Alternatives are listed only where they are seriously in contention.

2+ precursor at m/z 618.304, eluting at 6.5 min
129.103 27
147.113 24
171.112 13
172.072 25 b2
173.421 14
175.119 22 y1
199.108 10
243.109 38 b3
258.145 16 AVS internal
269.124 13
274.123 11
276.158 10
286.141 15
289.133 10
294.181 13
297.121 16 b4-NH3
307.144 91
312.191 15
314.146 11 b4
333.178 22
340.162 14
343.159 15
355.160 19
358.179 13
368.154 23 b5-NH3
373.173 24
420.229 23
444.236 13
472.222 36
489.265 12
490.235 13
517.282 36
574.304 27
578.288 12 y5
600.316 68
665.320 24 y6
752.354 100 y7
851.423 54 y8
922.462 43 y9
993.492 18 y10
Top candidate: GNAAAVSSSSQTR (confidence 99%)
PTMs: none | Elemental formula: C47H82N18O21 | Theoretical neutral mass: 1234.5902 Da | Matched intensity: 40% | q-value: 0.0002 | Neutral mass: 1234.593 Da

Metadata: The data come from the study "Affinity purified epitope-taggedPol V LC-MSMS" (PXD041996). Organism(s): Arabidopsis thaliana. Recorded for this sample: strain: T87 cell line; material: cultured cells; genotype: stably expressing 3xFLAG-10xHis-NRPE1 and GFP; extract: anti-FLAG affinity purified Pol V complex; medium: JPL3 medium. The peptides come from proteins digested with trypsin. Precursors were fragmented using HCD; instrument: Q Exactive.